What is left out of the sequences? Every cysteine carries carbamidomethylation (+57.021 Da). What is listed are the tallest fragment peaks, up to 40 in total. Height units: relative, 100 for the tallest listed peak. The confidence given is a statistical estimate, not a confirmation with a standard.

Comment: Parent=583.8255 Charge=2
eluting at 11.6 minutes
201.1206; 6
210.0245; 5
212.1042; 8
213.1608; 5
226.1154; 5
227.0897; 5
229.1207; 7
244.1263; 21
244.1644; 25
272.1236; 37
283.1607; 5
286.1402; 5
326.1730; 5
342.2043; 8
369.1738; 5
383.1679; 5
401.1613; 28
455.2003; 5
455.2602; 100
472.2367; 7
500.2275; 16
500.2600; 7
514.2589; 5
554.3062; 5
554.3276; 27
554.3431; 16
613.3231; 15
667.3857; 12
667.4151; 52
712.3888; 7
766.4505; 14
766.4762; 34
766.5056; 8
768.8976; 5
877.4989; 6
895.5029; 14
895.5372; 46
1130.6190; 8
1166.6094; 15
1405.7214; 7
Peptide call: DGVEVIVPNPK 99%
Mods: none
Formula: C52H87N13O17
Intensity explained: 73%
Measured neutral mass: 1165.636 Da
Assigned peaks: 212.1042 is int. PN, 213.1608 is int. VI, 244.1263 is a(3), 244.1644 is y(2), 272.1236 is b(3), 286.1402 is int. GVE, 342.2043 is int. EVI, 401.1613 is b(4), 455.2602 is y(4), 472.2367 is a(5), 500.2275 is b(5), 554.3276 is y(5), 613.3231 is b(6), 667.4151 is y(6), 712.3888 is b(7), 766.4762 is y(7), 877.4989 is y(8)-H2O, 895.5372 is y(8)

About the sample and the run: The sample was taken from Pseudomonas syringae. The digesting enzyme was trypsin. The peptides were measured on TripleTOF 5600.